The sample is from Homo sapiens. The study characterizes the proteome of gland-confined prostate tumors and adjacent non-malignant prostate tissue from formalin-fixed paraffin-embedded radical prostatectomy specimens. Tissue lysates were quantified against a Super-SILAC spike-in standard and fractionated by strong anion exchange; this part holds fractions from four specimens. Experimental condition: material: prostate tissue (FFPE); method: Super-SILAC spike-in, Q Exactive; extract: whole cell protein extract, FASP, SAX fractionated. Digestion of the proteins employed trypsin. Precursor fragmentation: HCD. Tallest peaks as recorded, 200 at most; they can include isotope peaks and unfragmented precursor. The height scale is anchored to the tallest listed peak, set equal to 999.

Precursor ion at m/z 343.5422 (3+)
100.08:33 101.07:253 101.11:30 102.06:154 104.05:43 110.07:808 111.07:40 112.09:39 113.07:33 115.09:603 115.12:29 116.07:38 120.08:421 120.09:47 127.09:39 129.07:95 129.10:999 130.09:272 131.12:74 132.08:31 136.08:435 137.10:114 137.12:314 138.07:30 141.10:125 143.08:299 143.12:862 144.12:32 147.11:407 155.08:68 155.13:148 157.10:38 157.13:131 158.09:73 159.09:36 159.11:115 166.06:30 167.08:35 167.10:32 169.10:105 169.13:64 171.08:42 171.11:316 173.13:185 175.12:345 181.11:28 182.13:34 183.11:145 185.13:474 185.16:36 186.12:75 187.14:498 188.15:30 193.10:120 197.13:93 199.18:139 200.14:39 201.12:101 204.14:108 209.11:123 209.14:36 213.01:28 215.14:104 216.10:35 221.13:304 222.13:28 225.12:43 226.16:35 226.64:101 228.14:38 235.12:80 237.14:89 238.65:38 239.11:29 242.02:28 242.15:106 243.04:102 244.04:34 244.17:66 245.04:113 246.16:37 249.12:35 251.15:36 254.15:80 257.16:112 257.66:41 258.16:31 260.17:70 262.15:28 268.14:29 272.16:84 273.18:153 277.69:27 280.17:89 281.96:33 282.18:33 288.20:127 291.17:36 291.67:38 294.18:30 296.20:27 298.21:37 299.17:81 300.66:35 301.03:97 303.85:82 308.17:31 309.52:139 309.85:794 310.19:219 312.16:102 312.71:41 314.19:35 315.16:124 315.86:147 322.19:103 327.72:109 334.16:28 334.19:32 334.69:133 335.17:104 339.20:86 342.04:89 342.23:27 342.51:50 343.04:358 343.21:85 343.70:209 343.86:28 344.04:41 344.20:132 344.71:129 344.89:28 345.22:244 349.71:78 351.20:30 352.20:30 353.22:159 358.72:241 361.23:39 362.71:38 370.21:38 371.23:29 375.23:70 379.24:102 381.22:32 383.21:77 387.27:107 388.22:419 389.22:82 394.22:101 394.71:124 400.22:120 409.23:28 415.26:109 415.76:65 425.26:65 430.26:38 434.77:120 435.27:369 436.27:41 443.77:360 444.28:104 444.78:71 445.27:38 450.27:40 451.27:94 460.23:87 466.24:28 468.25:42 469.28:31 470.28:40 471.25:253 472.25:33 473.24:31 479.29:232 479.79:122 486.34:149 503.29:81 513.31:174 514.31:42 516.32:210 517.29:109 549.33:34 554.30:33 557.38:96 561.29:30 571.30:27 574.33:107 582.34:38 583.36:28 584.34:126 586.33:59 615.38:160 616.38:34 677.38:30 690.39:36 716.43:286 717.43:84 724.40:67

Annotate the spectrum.
147.11: y1 +K
204.14: y2 +G
291.17: y3 +S
388.22: y4 +P
516.32: y5 +K
615.38: y6 +V
716.43: y7 +T
358.72: y7^2+
415.26: y8^2+ +L
443.77: y9^2+ +G
479.29: y10^2+ +A
143.08: b2 +AA
513.31: b6
129.10: y1-18
130.09: y1-17
186.12: y2-18
370.21: y4-18
349.71: y7-18^2+
434.77: y9-18^2+
470.28: y10-18^2+
115.09: a2
242.15: internal-AGL
254.15: internal-GLT-18
272.16: internal-GLT
371.23: internal-GLTV
101.11: K immonium
389.22: y4 isotope
415.76: y8^2+ isotope
444.28: y9^2+ isotope
444.78: y9^2+ 2nd isotope
445.27: y9^2+ 3rd isotope
479.79: y10^2+ isotope
514.31: b6 isotope
616.38: y6 isotope
717.43: y7 isotope

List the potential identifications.
AAGLTVKPSGK [firm, 99%]

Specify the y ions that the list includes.
y1, y2, y3, y4, y5, y6, y7, y8, y9 and y10.

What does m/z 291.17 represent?
The annotation at m/z 291.17 is y3, which stands for the last 3 residues (SGK), charge 1+.

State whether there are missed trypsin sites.
No site was missed.

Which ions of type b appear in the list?
b2 and b6.